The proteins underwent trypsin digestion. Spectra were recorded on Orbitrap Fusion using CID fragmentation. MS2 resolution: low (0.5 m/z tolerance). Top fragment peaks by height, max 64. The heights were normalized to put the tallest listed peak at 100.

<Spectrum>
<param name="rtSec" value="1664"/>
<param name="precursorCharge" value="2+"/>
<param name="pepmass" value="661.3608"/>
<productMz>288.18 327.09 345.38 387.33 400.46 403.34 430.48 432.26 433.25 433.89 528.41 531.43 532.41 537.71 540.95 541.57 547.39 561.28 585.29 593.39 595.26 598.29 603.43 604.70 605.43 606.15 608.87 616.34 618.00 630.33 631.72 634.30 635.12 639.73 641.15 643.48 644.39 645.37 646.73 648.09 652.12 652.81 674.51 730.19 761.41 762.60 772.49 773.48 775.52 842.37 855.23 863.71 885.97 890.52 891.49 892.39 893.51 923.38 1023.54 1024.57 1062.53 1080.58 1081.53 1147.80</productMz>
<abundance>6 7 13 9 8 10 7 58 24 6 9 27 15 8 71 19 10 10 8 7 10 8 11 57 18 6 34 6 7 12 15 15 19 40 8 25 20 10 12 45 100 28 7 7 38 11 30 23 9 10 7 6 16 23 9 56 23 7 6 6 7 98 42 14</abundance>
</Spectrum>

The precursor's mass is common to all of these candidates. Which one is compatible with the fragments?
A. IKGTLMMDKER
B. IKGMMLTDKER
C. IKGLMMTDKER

Option B.

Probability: 0.99
Identified fragments: 430.48 b4, 432.26 y3, 540.95 y9^2+, 547.39 y4, 561.28 b5, 604.70 y10^2+, 630.33 y5-H2O, 648.09 y5, 652.12 prec-H2O^2+, 674.51 b6, 761.41 y6, 762.60 y6 iso1, 775.52 b7, 890.52 b8, 891.49 b8 iso1, 892.39 y7, 893.51 y7 iso1, 1023.54 y8, 1062.53 y9-H2O, 1080.58 y9, 1081.53 y9 iso1